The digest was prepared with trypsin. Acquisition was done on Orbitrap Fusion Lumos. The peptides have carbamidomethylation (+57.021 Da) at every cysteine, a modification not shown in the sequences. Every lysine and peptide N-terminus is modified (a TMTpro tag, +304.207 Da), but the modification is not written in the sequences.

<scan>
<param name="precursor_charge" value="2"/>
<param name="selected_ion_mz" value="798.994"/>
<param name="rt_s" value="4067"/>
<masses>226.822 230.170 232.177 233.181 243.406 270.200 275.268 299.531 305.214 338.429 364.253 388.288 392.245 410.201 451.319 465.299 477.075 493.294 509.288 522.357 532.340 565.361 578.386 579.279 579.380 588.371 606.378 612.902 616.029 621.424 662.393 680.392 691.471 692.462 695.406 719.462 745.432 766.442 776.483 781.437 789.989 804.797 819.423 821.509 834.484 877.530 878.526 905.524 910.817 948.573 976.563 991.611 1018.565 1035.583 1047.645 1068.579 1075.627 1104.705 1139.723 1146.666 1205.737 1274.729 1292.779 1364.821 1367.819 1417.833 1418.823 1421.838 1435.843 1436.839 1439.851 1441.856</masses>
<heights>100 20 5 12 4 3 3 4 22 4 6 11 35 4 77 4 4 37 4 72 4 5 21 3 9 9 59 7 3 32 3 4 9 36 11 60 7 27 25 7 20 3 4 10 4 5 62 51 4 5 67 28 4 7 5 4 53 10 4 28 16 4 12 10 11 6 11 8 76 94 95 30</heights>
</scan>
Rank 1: STLLGEAVAK 99%
Modifications: only the fixed ones | Elemental formula: C59[13C]14H127N13[15N]4O21 | Monoisotopic mass: 1595.9744 Da | Explained intensity: 56% | Backbone bonds with an ion: 9 of 9 | Order taken from the database: none
Peak annotations: 305.214: whole tag, 364.253: a1, 392.245: b1, 451.319: y1, 465.299: a2, 493.294: b2, 522.357: y2, 578.386: a3, 588.371: b3-H2O, 606.378: b3, 621.424: y3, 691.471: a4, 692.462: y4, 719.462: b4, 776.483: b5, 789.989: parent-H2O++, 821.509: y5, 877.530: a6, 878.526: y6, 905.524: b6, 948.573: a7, 976.563: b7, 991.611: y7, 1075.627: b8, 1146.666: b9, 1205.737: y9
Apparently also in the isolation window: LNYAPTAYQSSLTDNK (3+, m/z 798.76): 532.340: b2, 565.361: y2, 680.392: y3, 695.406: b3, 766.442: b4, 781.437: y4, 1035.583: b7, 1068.579: y7